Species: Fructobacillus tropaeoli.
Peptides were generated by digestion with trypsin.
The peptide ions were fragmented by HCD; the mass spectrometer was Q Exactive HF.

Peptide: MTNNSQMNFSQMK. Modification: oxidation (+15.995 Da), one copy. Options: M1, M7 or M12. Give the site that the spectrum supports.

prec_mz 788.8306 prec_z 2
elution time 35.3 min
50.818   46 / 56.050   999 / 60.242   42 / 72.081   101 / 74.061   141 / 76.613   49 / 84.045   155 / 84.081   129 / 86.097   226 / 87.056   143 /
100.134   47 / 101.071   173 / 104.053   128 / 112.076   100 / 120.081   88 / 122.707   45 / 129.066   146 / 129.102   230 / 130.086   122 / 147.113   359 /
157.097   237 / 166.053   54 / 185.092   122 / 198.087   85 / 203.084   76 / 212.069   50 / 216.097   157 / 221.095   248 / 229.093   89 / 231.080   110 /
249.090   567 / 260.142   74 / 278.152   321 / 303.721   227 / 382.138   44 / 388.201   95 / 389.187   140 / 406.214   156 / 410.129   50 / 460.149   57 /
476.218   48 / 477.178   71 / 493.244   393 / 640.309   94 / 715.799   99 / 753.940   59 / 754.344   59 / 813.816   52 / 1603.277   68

The ions b2 at 249.090 and b4 at 477.178 fit M1 and not M7. Judged by b2 at 249.090, y2 at 278.152 and y4 at 493.244, the fit is to M1 and not to M12. M1 carries the modification: M[+15.9949]TNNSQMNFSQMK.

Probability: 99%
Marked peaks:
* 74.061 = Imm-T
* 84.045 = Imm-Q-17
* 84.081 = Imm-K-17
* 87.056 = Imm-N
* 101.071 = Imm-Q
* 104.053 = Imm-M
* 120.081 = Imm-F
* 129.102 = y1-18
* 130.086 = y1-17
* 147.113 = y1
* 185.092 = b2-64
* 198.087 = internal TN-18
* 216.097 = internal TN
* 221.095 = a2
* 229.093 = internal NN
* 231.080 = b2-18
* 249.090 = b2
* 260.142 = y2-18
* 278.152 = y2
* 388.201 = y3-18
* 389.187 = y3-17
* 406.214 = y3
* 460.149 = b4-17
* 476.218 = y4-17
* 477.178 = b4
* 493.244 = y4
* 640.309 = y5
* 754.344 = y6